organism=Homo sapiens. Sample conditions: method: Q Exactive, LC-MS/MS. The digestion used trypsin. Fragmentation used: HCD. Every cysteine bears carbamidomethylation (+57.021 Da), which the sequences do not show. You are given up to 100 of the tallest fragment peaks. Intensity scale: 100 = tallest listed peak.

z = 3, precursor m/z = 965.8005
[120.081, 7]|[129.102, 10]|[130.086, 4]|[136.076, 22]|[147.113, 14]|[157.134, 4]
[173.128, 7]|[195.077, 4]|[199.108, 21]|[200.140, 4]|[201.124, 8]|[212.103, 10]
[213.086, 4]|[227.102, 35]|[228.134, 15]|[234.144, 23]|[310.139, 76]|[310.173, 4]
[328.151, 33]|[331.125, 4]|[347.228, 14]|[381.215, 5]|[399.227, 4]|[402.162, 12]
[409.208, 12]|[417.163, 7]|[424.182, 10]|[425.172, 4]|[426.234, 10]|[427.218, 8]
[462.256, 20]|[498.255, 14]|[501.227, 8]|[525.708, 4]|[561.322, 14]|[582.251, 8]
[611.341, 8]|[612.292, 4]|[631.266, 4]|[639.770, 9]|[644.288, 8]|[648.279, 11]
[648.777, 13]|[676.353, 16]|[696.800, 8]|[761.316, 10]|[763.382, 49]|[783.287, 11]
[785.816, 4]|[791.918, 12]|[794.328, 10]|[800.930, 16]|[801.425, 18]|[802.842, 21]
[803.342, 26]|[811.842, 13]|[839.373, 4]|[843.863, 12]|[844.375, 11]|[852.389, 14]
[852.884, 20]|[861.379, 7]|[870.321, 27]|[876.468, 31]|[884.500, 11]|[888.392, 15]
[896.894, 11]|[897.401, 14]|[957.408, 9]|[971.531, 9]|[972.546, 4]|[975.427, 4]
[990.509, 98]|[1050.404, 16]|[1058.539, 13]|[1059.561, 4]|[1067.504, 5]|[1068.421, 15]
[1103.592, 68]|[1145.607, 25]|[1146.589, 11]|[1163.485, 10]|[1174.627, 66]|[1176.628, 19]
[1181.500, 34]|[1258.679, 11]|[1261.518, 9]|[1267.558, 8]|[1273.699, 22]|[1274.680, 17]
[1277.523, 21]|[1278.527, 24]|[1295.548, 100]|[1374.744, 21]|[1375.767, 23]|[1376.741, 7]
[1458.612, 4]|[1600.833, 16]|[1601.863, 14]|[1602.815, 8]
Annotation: 147.113 y1 | 234.144 y2 | 347.228 y3 | 462.256 y4 | 561.322 y5 | 676.353 y6 | 763.382 y7 | 876.468 y8 | 990.509 y9 | 1103.592 y10 | 1174.627 y11 | 1273.699 y12 | 1374.744 y13 | 1600.833 y15 | 800.930 y15 2+ | 783.287 b7 | 870.321 b8 | 1068.421 b10 | 1181.500 b11 | 1295.548 b12 | 648.279 b12 2+ | 696.800 b13 2+ | 761.316 b14 2+ | 811.842 b15 2+ | 861.379 b16 2+ | 896.894 b17 2+ | 129.102 y1-H2O | 130.086 y1-NH3 | 791.918 y15-H2O 2+ | 1050.404 b10-H2O | 525.708 b10-H2O 2+ | 1163.485 b11-H2O | 582.251 b11-H2O 2+ | 1277.523 b12-H2O | 1278.527 b12-NH3 | 639.770 b12-NH3 2+ | 802.842 b15-H2O 2+ | 803.342 b15-NH3 2+ | 852.389 b16-H2O 2+ | 888.392 b17-NH3 2+ | 1267.558 a12 | 173.128 int TV-CO | 199.108 int PT | 200.140 int LN-CO | 201.124 int TV | 212.103 int NP | 227.102 int PE | 228.134 int LN | 310.139 int PET-H2O | 328.151 int PET | 417.163 int SDVD | 426.234 int PTLN | 427.218 int PETV | 498.255 int PETVA | 611.341 int PETVAI | 648.777 b12 2+ 13C | 801.425 y15 2+ 13C | 852.884 b16-H2O 2+ 13C | 897.401 b17 2+ 13C
ID: EN(deam)QGSHESPTLNPETVAINLSDVDLSK (leaning, 80%); else ENQ(deam)GSHESPTLNPETVAINLSDVDLSK (doubtful, 15%)
Positional isomers that this scan does not fully resolve.
Protein match: Tumor necrosis factor receptor superfamily member 6 (FAS, P25445); Observed mass: 2894.380 Da